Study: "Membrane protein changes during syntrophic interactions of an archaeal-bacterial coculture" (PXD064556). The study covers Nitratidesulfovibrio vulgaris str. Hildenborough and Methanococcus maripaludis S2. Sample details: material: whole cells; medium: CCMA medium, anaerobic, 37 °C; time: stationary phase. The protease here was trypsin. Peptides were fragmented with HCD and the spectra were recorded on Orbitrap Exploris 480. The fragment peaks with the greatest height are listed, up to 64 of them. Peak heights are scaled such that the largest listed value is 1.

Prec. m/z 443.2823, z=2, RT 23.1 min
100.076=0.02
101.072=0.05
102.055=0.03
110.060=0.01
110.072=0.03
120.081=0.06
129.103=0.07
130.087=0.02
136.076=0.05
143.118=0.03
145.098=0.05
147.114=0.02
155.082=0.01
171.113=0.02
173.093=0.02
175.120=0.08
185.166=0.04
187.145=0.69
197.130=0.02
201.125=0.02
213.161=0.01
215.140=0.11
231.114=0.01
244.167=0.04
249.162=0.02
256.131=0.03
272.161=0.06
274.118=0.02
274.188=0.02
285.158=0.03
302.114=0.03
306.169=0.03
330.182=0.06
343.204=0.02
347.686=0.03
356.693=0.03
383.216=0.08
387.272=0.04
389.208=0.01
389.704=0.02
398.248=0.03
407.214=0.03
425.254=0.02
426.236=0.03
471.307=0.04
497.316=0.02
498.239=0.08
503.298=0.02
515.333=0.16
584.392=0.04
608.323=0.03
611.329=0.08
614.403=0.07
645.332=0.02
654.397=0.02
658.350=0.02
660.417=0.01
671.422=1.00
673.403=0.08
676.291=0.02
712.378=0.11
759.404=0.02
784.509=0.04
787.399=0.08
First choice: TLGVQLVR, probability 0.99
Molecular formula: C39H72N12O11 | Error: +6.4 ppm | Intensity explained: 62% | Cleavages seen: 7 of 7 | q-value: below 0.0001 | Protein: histidine kinase (DVU_0888, Q72DP1) | Protein positions: 534-541 | Protein's organism: Nitratidesulfovibrio vulgaris | Residues the ladder does not order: none
Annotated peaks:
100.076=0.02 <?>
101.072=0.05 <immonium Q>
102.055=0.03 <?>
110.060=0.01 <?>
110.072=0.03 <?>
120.081=0.06 <?>
129.103=0.07 <?>
130.087=0.02 <?>
136.076=0.05 <?>
143.118=0.03 <int LG-CO>
145.098=0.05 <?>
147.114=0.02 <?>
155.082=0.01 <?>
171.113=0.02 <int LG>
173.093=0.02 <?>
175.120=0.08 <y1+>
185.166=0.04 <int LV-CO>
187.145=0.69 <a2+>
197.130=0.02 <b2-H2O+>
201.125=0.02 <?>
213.161=0.01 <int LV>
215.140=0.11 <b2+>
231.114=0.01 <?>
244.167=0.04 <a3+>
249.162=0.02 <?>
256.131=0.03 <?>
272.161=0.06 <b3+>
274.118=0.02 <?>
274.188=0.02 <y2+>
285.158=0.03 <int GVQ>
302.114=0.03 <?>
306.169=0.03 <?>
330.182=0.06 <?>
343.204=0.02 <?>
347.686=0.03 <?>
356.693=0.03 <?>
383.216=0.08 <?>
387.272=0.04 <y3+>
389.208=0.01 <?>
389.704=0.02 <?>
398.248=0.03 <?>
407.214=0.03 <?>
425.254=0.02 <?>
426.236=0.03 <?>
471.307=0.04 <?>
497.316=0.02 <?>
498.239=0.08 <?>
503.298=0.02 <?>
515.333=0.16 <y4+>
584.392=0.04 <?>
608.323=0.03 <?>
611.329=0.08 <?>
614.403=0.07 <y5+>
645.332=0.02 <?>
654.397=0.02 <y6-NH3+>
658.350=0.02 <?>
660.417=0.01 <?>
671.422=1.00 <y6+>
673.403=0.08 <?>
676.291=0.02 <?>
712.378=0.11 <?>
759.404=0.02 <?>
784.509=0.04 <y7+>
787.399=0.08 <?>